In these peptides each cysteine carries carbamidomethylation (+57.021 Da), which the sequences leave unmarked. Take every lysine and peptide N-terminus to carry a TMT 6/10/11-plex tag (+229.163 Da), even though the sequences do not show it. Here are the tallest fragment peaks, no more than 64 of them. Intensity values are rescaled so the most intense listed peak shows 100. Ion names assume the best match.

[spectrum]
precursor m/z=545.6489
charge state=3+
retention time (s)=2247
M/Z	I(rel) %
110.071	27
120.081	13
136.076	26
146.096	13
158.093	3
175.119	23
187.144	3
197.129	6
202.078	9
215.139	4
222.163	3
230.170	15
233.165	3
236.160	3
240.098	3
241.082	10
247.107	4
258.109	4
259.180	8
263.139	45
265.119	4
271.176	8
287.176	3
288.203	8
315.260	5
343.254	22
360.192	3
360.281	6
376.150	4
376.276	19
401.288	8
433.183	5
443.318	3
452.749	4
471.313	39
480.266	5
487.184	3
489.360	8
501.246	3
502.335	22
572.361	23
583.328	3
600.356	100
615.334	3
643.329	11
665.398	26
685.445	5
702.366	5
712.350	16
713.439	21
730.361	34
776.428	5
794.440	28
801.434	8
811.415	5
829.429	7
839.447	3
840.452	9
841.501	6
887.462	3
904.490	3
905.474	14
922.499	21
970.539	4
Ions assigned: none made
Assignment: no reliable match
Precursor neutral mass: 1633.925 Da

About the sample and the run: Derived from Chryseobacterium sp. P567. Experimental condition: strain: WX1; material: cells; time: 24 h; medium: doxycycline degradation medium. The digest was prepared with trypsin. Spectra from Orbitrap Exploris 480, fragmentation method HCD.